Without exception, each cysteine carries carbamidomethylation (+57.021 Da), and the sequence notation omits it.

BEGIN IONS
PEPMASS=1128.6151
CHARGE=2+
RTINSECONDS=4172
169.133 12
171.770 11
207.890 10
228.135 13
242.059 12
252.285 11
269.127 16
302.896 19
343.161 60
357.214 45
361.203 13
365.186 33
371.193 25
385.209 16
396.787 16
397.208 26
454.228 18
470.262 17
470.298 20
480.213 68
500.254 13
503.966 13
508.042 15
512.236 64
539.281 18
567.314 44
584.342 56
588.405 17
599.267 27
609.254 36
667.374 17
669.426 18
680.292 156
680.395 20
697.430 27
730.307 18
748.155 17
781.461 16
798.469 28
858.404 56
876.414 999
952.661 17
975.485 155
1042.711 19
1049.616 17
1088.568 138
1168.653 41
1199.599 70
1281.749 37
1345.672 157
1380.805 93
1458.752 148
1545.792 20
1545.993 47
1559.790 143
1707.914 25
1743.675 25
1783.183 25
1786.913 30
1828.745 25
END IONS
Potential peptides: {"LKDLNLTIEQLVPVAEDSMK": "almost certain"}
PTMs: none
Formula: C99H170N24O33S
Theoretical neutral mass: 2255.2083 Da
Precursor error: +3.3 ppm
Cleavages seen: 13 of 19
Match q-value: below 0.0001
Protein match: Alcohol dehydrogenase, iron-dependent (FUT82_01120, A0A0B7GWS6)
Measured neutral mass: 2255.216 Da
Annotated peaks: {"228.14": "int(LN)", "343.16": "int(DLN)", "357.21": "b3", "365.19": "y3", "371.19": "int(IEQ)", "397.21": "int(PVAE)", "470.26": "int(EQLV)", "470.30": "b4", "480.21": "y4", "512.24": "int(PVAED)", "567.31": "b5-NH3", "584.34": "b5", "599.27": "int(PVAEDS)", "609.25": "y5", "669.43": "a6", "680.29": "y6", "680.40": "b6-NH3", "697.43": "b6", "798.47": "b7", "858.40": "y8-H2O", "876.41": "y8", "975.49": "y9", "1088.57": "y10", "1168.65": "b10", "1199.60": "y11-NH3", "1281.75": "b11", "1345.67": "y12", "1380.81": "b12", "1458.75": "y13", "1559.79": "y14", "1786.91": "y16"}

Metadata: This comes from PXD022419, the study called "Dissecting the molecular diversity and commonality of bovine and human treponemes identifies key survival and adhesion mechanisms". Experimental condition: organism: Treponema phagedenis; material: cell pellet. Protease: trypsin. Recorded on Q Exactive.